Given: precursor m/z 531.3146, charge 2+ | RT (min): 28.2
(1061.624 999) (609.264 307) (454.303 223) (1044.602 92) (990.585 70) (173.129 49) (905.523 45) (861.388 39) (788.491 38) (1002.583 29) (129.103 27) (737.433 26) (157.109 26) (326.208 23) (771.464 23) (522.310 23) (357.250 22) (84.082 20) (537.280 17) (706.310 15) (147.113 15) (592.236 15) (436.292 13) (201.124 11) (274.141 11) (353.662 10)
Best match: RPAPPLRPSA (confidence 90%)
Chemical formula: C47H80N16O12; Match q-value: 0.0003
Marked peaks:
  1061.624 precursor
  905.523 y9
  788.491 b7
  737.433 y7
  771.464 b7-NH3
  522.310 precursor-H2O 2+
  274.141 y3

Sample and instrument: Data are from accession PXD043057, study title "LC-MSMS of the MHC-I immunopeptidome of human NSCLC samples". Sample from Homo sapiens. Recorded for this sample: material: lung tumor tissue; clinical group: non-small cell lung carcinoma; extract: MHC class I immunoprecipitation (W6/32), eluted peptides. These peptides were analyzed without prior protease digestion. The instrument was orbitrap.